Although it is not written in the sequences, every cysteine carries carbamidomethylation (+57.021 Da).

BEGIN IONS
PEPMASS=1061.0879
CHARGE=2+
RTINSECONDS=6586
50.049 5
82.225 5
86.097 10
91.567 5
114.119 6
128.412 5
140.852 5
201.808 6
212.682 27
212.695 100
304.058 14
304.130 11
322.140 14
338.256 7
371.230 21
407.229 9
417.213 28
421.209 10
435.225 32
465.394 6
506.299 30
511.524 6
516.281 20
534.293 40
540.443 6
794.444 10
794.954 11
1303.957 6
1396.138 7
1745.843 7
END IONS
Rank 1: YASLVPILLDHLTNSTHVK (0.60); else anything else (0.40)
Assigned peaks: b5+ 534.293, b4+ 435.225, a5+ 506.299, b4-H2O+ 417.213, int. ASLV 371.230, b5-H2O+ 516.281, b3+ 322.140, b3-H2O+ 304.130, imm L/I 86.097, y14++ 794.444, a4+ 407.229

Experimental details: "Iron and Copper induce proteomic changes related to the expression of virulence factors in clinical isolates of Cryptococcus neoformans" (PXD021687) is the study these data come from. The origin of the sample is Cryptococcus neoformans VNI. The study asks how combined iron and copper exposure changes the cytoplasmic proteome of two clinical isolates of Cryptococcus neoformans var. grubii VNI with high and low pathogenicity. Each isolate was grown in minimal medium with or without 50 µM iron plus 500 µM copper, in four biological replicates, and the conditions were compared by label-free quantitative proteomics. The sample: strain: clinical isolate 2807 (VNI); material: cytoplasmic protein extract of yeast cells; medium: minimal medium. Enzymatic digestion was performed using trypsin. Analysis was carried out on Q Exactive HF.